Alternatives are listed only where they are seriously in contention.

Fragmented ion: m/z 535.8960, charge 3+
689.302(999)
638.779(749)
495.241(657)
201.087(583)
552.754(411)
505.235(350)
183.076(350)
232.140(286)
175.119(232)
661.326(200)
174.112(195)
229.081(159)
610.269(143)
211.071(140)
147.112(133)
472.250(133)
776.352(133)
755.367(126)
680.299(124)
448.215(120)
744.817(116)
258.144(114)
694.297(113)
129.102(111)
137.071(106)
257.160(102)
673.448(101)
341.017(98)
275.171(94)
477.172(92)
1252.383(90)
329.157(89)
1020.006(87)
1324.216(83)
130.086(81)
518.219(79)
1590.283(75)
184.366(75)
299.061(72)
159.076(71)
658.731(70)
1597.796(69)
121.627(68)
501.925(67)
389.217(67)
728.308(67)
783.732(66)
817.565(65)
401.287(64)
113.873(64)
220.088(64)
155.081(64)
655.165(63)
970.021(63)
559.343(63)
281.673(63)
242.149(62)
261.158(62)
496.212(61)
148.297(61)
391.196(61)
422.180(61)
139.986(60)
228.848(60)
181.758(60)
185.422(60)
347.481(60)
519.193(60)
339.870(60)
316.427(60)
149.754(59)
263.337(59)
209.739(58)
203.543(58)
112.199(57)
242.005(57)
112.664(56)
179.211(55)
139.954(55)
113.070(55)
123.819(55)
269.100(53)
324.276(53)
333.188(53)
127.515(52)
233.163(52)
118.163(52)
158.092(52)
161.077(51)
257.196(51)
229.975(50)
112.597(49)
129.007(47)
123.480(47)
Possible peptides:
1. (ac)-GETGDDGRDGVGSEGR - secure
Elemental formula: C60H96N22O30
Calculated monoisotopic mass: 1604.6663 Da
Share of listed intensity explained: 50%
Bond coverage: 11 of 15
Source protein: Collagen alpha-3(VI) chain (COL6A3, P12111)
Residues: 2291-2306
Organism: Homo sapiens
Measured neutral mass: 1604.666 Da
Residues whose order the peaks leave open: G1-E2, G7-R8, G10-V11, S13-E14
Identified fragments: 175.119: y1; 232.140: y2; 448.215: y4; 505.235: y5; 661.326: y7; 776.352: y8; 495.241: y10²⁺; 552.754: y11²⁺; 610.269: y12²⁺; 638.779: y13²⁺; 689.302: y14²⁺; 229.081: b2; 158.092: y1-NH3; 680.299: y14-H2O²⁺; 744.817: y15-H2O²⁺; 211.071: b2-H2O; 201.087: a2; 159.076: int(TG); 329.157: int(DGR)

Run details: The sample was obtained from Homo sapiens. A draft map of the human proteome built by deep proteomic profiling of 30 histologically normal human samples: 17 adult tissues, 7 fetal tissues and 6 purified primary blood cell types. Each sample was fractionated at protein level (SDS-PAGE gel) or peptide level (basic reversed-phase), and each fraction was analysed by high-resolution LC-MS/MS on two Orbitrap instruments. Sample details: clinical group: histologically normal; time: adult; material: testis; extract: SDS-PAGE gel protein fractionation; method: gel fractionation, LTQ Orbitrap Elite; fraction: 05. The digestion used trypsin. Fragmentation mode: HCD.